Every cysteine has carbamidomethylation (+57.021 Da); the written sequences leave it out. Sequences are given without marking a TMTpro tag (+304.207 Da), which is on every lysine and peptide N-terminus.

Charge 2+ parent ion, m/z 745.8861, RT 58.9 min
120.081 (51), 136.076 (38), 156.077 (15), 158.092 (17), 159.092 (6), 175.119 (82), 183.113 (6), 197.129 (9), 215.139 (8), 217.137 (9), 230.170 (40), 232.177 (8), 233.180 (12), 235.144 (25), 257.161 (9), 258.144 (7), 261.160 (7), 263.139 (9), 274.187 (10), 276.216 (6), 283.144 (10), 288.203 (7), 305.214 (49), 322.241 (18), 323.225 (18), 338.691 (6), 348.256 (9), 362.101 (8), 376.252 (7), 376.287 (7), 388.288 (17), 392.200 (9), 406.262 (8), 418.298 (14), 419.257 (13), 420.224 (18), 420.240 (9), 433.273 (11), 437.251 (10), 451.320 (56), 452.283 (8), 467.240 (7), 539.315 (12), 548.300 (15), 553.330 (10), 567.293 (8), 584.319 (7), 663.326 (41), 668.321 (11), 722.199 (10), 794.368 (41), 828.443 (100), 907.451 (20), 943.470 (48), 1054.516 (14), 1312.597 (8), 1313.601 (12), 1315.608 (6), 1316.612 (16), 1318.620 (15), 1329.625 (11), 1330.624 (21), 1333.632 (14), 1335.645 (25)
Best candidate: QDDMLFYVR [99%]
Modified residues: only the fixed ones; Matched intensity: 56%; Bonds covered: 8 of 8; Stretches of unproven order: none
Identified fragments: {"120.08": "immonium F", "136.08": "immonium Y", "158.09": "y1-NH3", "175.12": "y1", "235.14": "internal YV-CO", "257.16": "y2-NH3", "261.16": "internal LF", "263.14": "internal YV", "274.19": "y2", "305.21": "intact tag", "362.10": "internal DDM", "392.20": "internal MLF", "420.22": "y3-NH3", "433.27": "b1", "437.25": "y3", "548.30": "b2", "567.29": "y4-NH3", "584.32": "y4", "663.33": "b3", "794.37": "b4", "828.44": "y6", "907.45": "b5", "943.47": "y7", "1054.52": "b6"}

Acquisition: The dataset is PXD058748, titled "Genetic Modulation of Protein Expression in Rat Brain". The sample is from Rattus norvegicus. Proteolysis was carried out with trypsin. The fragmentation method was HCD, and the measurements were made on Orbitrap Fusion.